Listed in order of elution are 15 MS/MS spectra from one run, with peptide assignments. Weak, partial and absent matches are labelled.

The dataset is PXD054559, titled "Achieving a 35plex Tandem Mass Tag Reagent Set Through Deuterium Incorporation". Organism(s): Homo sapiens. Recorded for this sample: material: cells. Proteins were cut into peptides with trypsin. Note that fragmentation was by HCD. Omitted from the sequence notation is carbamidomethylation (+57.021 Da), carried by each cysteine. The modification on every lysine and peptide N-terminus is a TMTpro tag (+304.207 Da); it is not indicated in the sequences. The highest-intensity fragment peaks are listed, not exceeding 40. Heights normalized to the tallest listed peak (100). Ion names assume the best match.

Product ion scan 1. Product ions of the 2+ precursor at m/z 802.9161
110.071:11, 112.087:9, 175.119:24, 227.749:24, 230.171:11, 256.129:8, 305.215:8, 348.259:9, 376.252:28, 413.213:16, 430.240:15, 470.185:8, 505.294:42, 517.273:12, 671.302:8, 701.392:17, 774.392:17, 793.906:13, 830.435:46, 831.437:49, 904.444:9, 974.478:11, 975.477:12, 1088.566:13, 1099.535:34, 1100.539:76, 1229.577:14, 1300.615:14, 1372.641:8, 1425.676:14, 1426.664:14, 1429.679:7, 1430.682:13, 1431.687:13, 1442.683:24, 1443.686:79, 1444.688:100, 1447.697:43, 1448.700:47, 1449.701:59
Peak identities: 175.12 (y1) | 430.24 (y4) | 517.27 (y5) | 701.39 (y7) | 830.44 (y8) | 1099.54 (y11) | 376.25 (b1) | 505.29 (b2) | 774.39 (b5) | 974.48 (b7) | 413.21 (y4-NH3) | 348.26 (a1) | 793.91 (precursor-NH3^2+) | 256.13 (internal-SPA) | 470.19 (internal-PGDEA) | 112.09 (immonium R-NH3) | 305.22 (intact tag) | 831.44 (y8 M+1) | 975.48 (b7 M+1) | 1100.54 (y11 M+1)
Peptide: AEPGDEALSPASR with an M+1 precursor [99%]
Monoisotopic mass: 1602.8174 Da | Intensity explained: 47% | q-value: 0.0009 | Protein's organism: Homo sapiens | Neutral mass: 1603.818 Da (M+1 peak)

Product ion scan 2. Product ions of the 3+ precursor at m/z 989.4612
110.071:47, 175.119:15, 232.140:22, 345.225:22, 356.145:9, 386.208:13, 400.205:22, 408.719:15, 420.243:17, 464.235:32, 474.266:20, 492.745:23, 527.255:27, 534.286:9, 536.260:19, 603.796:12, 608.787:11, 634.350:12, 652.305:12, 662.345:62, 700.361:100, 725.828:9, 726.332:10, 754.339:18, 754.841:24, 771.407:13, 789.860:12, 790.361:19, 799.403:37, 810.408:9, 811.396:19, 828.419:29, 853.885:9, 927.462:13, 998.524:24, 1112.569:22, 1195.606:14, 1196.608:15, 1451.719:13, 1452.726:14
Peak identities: 175.12 (y1) | 232.14 (y2) | 345.23 (y3) | 474.27 (y4) | 700.36 (y6) | 828.42 (y7) | 998.52 (y9) | 1112.57 (y10) | 420.24 (b1) | 534.29 (b2) | 662.35 (b3) | 799.40 (b4) | 400.21 (b4^2+) | 927.46 (b5) | 464.24 (b5^2+) | 492.75 (b6^2+) | 536.26 (b7^2+) | 725.83 (b10^2+) | 754.34 (b11^2+) | 789.86 (b12^2+) | 853.89 (b13^2+) | 810.41 (y7-H2O) | 811.40 (y7-NH3) | 1195.61 (y11-CH4SO) | 1451.72 (y14-CH4SO) | 527.26 (b7-H2O^2+) | 608.79 (b8-H2O^2+) | 652.31 (b9-H2O^2+) | 634.35 (a3) | 771.41 (a4) | 356.15 (internal-PEE) | 110.07 (immonium H) | 726.33 (b10^2+ M+1) | 754.84 (b11^2+ M+1) | 790.36 (b12^2+ M+1) | 1196.61 (y11-CH4SO M+1) | 1452.73 (y14-CH4SO M+1)
Peptide: DNQHQGSYSEGAQM(ox)NGIQPEEIGR with an M+1 precursor [95%]
Monoisotopic mass: 2964.3593 Da | Intensity explained: 95% | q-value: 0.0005 | Protein's organism: Homo sapiens | Neutral mass: 2965.362 Da (M+1 peak)

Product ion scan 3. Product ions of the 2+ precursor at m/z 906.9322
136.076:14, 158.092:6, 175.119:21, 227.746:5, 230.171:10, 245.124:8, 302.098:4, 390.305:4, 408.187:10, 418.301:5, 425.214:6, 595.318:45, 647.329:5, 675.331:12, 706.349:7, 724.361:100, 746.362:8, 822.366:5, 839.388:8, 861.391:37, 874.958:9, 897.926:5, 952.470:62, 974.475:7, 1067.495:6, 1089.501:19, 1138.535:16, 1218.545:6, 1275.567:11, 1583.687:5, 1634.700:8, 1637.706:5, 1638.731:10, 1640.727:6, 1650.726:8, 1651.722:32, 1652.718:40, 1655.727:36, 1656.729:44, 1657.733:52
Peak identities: 175.12 (y1) | 425.21 (y3) | 595.32 (y5) | 724.36 (y6) | 839.39 (y7) | 952.47 (y8) | 1067.50 (y9) | 1138.54 (y10) | 675.33 (b4) | 746.36 (b5) | 861.39 (b6) | 974.48 (b7) | 1089.50 (b8) | 1218.55 (b9) | 1275.57 (b10) | 1638.73 (b13) | 158.09 (y1-NH3) | 245.12 (y2-NH3) | 408.19 (y3-NH3) | 706.35 (y6-H2O) | 822.37 (y7-NH3) | 647.33 (a4) | 897.93 (precursor-H2O^2+) | 302.10 (internal-DEG) | 136.08 (immonium Y)
Peptide: N(-nh3)GSEADIDEGLYSR [70%]
Neutral mass: 1811.850 Da

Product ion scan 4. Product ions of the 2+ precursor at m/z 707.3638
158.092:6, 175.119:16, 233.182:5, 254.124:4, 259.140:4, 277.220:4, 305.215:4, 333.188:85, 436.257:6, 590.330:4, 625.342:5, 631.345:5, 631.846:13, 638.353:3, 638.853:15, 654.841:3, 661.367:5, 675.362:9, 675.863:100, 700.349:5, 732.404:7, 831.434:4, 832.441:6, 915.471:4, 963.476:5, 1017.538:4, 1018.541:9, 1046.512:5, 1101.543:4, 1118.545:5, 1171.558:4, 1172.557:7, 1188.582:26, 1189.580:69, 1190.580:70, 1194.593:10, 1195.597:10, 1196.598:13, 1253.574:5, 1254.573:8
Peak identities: 175.12 (y1) | 333.19 (y3) | 831.43 (y9) | 436.26 (b1) | 158.09 (y1-NH3) | 259.14 (y2-NH3) | 590.33 (b3-CH4SO) | 661.37 (b4-CH4SO) | 732.40 (b5-CH4SO) | 1017.54 (b8-CH4SO) | 675.36 (precursor-CH4SO^2+) | 305.22 (intact tag)
Peptide: MM(ox)AAAVADGTR [40%]; M(ox)MAAAVADGTR [5%]
The site of the modification is ambiguous.
Neutral mass: 1412.713 Da

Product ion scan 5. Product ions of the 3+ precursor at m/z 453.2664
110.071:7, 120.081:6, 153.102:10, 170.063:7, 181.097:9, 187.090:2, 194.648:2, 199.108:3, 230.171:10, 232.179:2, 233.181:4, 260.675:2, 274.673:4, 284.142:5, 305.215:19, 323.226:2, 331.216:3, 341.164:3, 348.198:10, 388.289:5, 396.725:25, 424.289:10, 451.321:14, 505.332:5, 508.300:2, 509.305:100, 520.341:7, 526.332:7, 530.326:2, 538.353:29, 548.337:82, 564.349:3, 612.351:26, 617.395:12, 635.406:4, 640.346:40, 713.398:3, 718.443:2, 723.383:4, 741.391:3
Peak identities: 451.32 (y1) | 538.35 (y2) | 635.41 (y3) | 718.44 (y4) | 509.31 (b2) | 640.35 (b3) | 723.38 (b4) | 520.34 (y2-H2O) | 260.68 (y2-H2O^2+) | 617.40 (y3-H2O) | 424.29 (a1) | 612.35 (a3) | 153.10 (internal-T(-h2o)P-CO) | 181.10 (internal-T(-h2o)P) | 120.08 (immonium F) | 305.22 (intact tag)
Peptide: FGMT(-h2o)PSK [70%]; FGMTPS(-h2o)K [15%]
The site of the modification is ambiguous.
Protein's organism: Homo sapiens | Neutral mass: 1356.777 Da

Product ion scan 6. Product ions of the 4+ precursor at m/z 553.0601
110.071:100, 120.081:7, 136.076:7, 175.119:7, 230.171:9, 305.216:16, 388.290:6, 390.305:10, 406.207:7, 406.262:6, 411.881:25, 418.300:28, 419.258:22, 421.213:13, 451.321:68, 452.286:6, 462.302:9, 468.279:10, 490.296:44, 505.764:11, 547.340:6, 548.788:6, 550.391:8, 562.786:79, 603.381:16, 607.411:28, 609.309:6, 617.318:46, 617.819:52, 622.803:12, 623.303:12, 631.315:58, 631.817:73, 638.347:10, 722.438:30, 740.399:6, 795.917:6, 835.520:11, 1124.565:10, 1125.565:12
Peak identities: 451.32 (y1) | 550.39 (y2) | 607.41 (y3) | 722.44 (y4) | 835.52 (y5) | 419.26 (b1) | 490.30 (b2) | 603.38 (b3) | 1124.57 (b7) | 631.32 (b8^2+) | 622.80 (b8-NH3^2+) | 462.30 (a2) | 110.07 (immonium H) | 305.22 (intact tag) | 623.30 (b8-NH3^2+ M+1) | 631.82 (b8^2+ M+1) | 1125.57 (b7 M+1)
Peptide: NALQQENHIIDGVK with a sodium ion in place of a proton (+21.982 Da); the site is not settled [90%]
Protein's organism: Homo sapiens | Neutral mass: 2208.211 Da

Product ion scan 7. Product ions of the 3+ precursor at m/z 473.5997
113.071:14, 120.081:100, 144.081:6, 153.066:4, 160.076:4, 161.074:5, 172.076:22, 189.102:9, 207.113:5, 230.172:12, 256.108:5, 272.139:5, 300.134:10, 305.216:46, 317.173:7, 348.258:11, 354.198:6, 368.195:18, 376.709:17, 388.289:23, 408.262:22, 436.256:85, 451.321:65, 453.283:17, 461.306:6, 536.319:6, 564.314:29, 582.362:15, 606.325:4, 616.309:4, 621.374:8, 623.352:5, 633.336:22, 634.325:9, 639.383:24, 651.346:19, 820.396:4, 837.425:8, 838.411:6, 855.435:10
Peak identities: 451.32 (y1) | 582.36 (y2) | 639.38 (y3) | 436.26 (b1) | 564.31 (b2) | 633.34 (b3) | 837.43 (b5) | 621.37 (y3-H2O) | 616.31 (b3-NH3) | 820.40 (b5-NH3) | 408.26 (a1) | 536.32 (a2) | 120.08 (immonium F) | 305.22 (intact tag)
Peptide: MQS(-h2o)FGMK [85%]
Monoisotopic mass: 1417.7707 Da | Precursor mass error: +4.6 ppm | Intensity explained: 63% | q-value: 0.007 | Protein's organism: Homo sapiens | Neutral mass: 1417.777 Da

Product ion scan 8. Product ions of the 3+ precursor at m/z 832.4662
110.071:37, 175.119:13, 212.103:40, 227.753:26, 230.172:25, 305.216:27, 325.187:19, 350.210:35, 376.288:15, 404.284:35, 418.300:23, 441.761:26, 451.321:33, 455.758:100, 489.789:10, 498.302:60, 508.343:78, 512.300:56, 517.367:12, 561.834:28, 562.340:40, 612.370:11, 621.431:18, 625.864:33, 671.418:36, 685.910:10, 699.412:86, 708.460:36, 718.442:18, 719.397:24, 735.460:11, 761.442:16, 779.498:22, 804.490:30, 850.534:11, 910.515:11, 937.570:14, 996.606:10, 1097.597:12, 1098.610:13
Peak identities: 451.32 (y1) | 508.34 (y2) | 621.43 (y3) | 708.46 (y4) | 779.50 (y5) | 850.53 (y6) | 937.57 (y7) | 1097.60 (y8) | 418.30 (b1) | 699.41 (b4) | 350.21 (b4^2+) | 910.52 (b6) | 455.76 (b6^2+) | 512.30 (b7^2+) | 561.83 (b8^2+) | 625.86 (b9^2+) | 671.42 (a4) | 212.10 (internal-PN) | 325.19 (internal-PNI) | 110.07 (immonium H) | 305.22 (intact tag) | 562.34 (b8^2+ M+1) | 1098.61 (y8 M+1)
Peptide: LSGHPNIVQFCSAASIGK with an M+1 precursor [99%]
Monoisotopic mass: 2493.3659 Da | Intensity explained: 70% | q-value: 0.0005 | Protein's organism: Homo sapiens | Neutral mass: 2494.377 Da (M+1 peak)

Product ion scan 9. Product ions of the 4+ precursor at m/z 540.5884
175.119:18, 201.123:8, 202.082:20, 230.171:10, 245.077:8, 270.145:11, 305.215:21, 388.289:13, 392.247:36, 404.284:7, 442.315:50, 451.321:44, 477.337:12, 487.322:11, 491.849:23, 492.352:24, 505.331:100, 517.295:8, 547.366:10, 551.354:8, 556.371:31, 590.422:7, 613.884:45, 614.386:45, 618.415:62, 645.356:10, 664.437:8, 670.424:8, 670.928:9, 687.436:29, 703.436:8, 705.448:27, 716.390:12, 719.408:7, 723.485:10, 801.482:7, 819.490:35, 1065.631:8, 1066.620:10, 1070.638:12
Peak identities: 451.32 (y1) | 442.32 (y2^2+) | 491.85 (y3^2+) | 556.37 (y4^2+) | 613.88 (y5^2+) | 670.42 (y6^2+) | 392.25 (b1) | 505.33 (b2) | 618.42 (b3) | 705.45 (b4) | 819.49 (b5) | 547.37 (y4-H2O^2+) | 487.32 (b2-H2O) | 687.44 (b4-H2O) | 801.48 (b5-H2O) | 477.34 (a2) | 590.42 (a3) | 201.12 (internal-LS) | 202.08 (internal-SN) | 245.08 (internal-DE) | 305.22 (intact tag) | 492.35 (y3^2+ M+1) | 614.39 (y5^2+ M+1) | 670.93 (y6^2+ M+1)
Peptide: SLLSNLDEVKK with an M+1 precursor [99%]
Monoisotopic mass: 2157.3191 Da | Intensity explained: 80% | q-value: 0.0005 | Protein's organism: Homo sapiens | Neutral mass: 2158.324 Da (M+1 peak)

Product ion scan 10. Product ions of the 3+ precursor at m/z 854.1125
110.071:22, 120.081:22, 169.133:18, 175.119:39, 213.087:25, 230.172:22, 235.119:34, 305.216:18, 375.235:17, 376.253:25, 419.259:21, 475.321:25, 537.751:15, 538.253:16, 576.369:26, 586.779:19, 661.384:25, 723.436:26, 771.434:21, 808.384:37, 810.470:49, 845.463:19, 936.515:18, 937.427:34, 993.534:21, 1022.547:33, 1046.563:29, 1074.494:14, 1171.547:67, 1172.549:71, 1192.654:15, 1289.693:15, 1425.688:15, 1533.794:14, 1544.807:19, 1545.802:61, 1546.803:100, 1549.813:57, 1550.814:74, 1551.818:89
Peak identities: 175.12 (y1) | 808.38 (y7) | 937.43 (y8) | 1074.49 (y9) | 537.75 (y9^2+) | 1171.55 (y10) | 376.25 (b1) | 475.32 (b2) | 576.37 (b3) | 723.44 (b4) | 810.47 (b5) | 1022.55 (b7) | 1192.65 (b9) | 1289.69 (b10) | 110.07 (immonium H) | 120.08 (immonium F) | 305.22 (intact tag) | 538.25 (y9^2+ M+1) | 1172.55 (y10 M+1)
Peptide: AVTFSPDLGPVPHEGLGEYNR with an M+1 precursor [99%]
Monoisotopic mass: 2558.3090 Da | Intensity explained: 44% | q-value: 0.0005 | Protein's organism: Homo sapiens | Neutral mass: 2559.316 Da (M+1 peak)

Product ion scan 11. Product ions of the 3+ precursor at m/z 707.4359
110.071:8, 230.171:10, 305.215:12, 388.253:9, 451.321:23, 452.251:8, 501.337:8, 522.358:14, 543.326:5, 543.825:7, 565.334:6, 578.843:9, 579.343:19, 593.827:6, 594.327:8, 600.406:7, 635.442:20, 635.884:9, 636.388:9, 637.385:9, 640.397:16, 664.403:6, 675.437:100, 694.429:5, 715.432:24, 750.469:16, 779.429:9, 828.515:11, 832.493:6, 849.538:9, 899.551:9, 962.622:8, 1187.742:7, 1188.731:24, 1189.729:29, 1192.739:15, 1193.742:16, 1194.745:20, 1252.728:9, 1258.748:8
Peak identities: 451.32 (y1) | 637.39 (y3) | 849.54 (y5) | 962.62 (y6) | 543.33 (b8^2+) | 578.84 (b9^2+) | 715.43 (y12-NH3^2+) | 1252.73 (b10-NH3) | 305.22 (intact tag) | 543.83 (b8^2+ M+1) | 579.34 (b9^2+ M+1)
Peptide: RPNGVSAVALLVGEK with an M+2 precursor [85%]
Monoisotopic mass: 2117.2818 Da | Intensity explained: 24% | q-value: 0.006 | Protein's organism: Homo sapiens | Neutral mass: 2119.286 Da (M+2 peak)

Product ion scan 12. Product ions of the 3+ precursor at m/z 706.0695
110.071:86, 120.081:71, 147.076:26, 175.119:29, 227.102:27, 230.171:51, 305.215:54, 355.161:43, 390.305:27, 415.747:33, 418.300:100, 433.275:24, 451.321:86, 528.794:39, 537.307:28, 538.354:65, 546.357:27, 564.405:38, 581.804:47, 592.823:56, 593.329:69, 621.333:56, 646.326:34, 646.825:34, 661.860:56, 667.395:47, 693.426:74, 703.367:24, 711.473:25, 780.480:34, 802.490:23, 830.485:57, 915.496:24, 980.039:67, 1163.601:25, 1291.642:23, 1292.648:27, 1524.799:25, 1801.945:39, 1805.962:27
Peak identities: 564.41 (y2) | 711.47 (y3) | 581.80 (b7^2+) | 1291.64 (b8) | 646.33 (b8^2+) | 120.08 (immonium F) | 305.22 (intact tag) | 646.83 (b8^2+ M+1) | 1292.65 (b8 M+1)
Peptide: TLRDQEDEIFKL with an M+1 precursor [65%]; LQIMESQAEAFLK [5%]
The evidence is split between these peptides.
Neutral mass: 2115.187 Da (M+1 peak)

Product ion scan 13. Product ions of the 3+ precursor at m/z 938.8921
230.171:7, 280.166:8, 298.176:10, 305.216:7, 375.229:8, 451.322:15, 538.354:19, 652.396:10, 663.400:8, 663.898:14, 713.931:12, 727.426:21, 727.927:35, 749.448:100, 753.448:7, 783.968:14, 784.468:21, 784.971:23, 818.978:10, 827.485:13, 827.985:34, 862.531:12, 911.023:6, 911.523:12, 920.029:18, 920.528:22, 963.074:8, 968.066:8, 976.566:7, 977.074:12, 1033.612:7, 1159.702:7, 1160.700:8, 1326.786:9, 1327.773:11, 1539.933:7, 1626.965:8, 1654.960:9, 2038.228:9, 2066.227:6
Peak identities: 451.32 (y1) | 538.35 (y2) | 652.40 (y3) | 749.45 (y4) | 375.23 (y4^2+) | 862.53 (y5) | 1159.70 (y8) | 963.07 (y15^2+) | 663.40 (b10^2+) | 727.43 (b11^2+) | 783.97 (b12^2+) | 827.49 (b13^2+) | 818.98 (b13-NH3^2+) | 280.17 (internal-LSP-H2O) | 298.18 (internal-LSP) | 305.22 (intact tag) | 663.90 (b10^2+ M+1) | 727.93 (b11^2+ M+1) | 784.47 (b12^2+ M+1) | 784.97 (b12^2+ M+2) | 827.99 (b13^2+ M+1) | 1160.70 (y8 M+1)
Peptide: TASRPAPLVQQLSPSLLPNSK with an M+2 precursor [95%]
Monoisotopic mass: 2811.6468 Da | Intensity explained: 69% | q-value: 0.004 | Protein's organism: Homo sapiens | Neutral mass: 2813.654 Da (M+2 peak)

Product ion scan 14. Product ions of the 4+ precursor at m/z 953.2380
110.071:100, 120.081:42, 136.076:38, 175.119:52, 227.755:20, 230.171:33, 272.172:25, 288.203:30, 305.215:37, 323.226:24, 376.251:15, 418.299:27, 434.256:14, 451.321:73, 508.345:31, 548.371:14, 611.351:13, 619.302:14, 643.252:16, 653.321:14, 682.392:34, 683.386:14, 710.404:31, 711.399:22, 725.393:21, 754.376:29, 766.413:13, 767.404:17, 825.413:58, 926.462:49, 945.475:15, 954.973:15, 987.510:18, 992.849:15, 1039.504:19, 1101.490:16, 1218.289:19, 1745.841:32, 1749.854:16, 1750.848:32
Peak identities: 451.32 (y1) | 508.35 (y2) | 710.40 (y4) | 653.32 (b3) | 766.41 (b4) | 1039.50 (b7) | 136.08 (immonium Y) | 305.22 (intact tag)
Peptide: TCSLSGEQQDVSIDLTPLAQSGGSSYISDGK with an M+1 precursor [60%]
Neutral mass: 3808.923 Da (M+1 peak)

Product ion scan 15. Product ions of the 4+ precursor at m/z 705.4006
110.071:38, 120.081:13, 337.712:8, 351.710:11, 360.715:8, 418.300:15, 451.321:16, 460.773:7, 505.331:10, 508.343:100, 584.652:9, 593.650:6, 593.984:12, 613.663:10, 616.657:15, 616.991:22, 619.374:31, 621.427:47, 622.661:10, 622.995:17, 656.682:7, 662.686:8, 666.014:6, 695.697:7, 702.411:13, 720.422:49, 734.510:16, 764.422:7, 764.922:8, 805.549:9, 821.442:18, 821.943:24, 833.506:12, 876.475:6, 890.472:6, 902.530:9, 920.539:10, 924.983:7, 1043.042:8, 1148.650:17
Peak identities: 451.32 (y1) | 508.34 (y2) | 621.43 (y3) | 734.51 (y4) | 805.55 (y5) | 418.30 (b1) | 505.33 (b2) | 619.37 (b3) | 720.42 (b4) | 833.51 (b5) | 920.54 (b6) | 1148.65 (b8) | 764.42 (b11^2+) | 821.44 (b12^2+) | 593.65 (b13^3+) | 622.66 (b14^3+) | 702.41 (b4-H2O) | 902.53 (b6-H2O) | 924.98 (b14-NH3^2+) | 110.07 (immonium H) | 120.08 (immonium F) | 593.98 (b13^3+ M+1) | 623.00 (b14^3+ M+1) | 764.92 (b11^2+ M+1) | 821.94 (b12^2+ M+1)
Peptide: LSNTLSLDIHENHSFALLGK with an M+1 precursor [90%]; LSNTLSLDIHEN(deam)HSFALLGK [5%]
The 1 Da shift has two readings: isotope or deamidation.
Monoisotopic mass: 2816.5682 Da | Intensity explained: 79% | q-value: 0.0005 | Protein's organism: Homo sapiens | Neutral mass: 2817.573 Da (M+1 peak)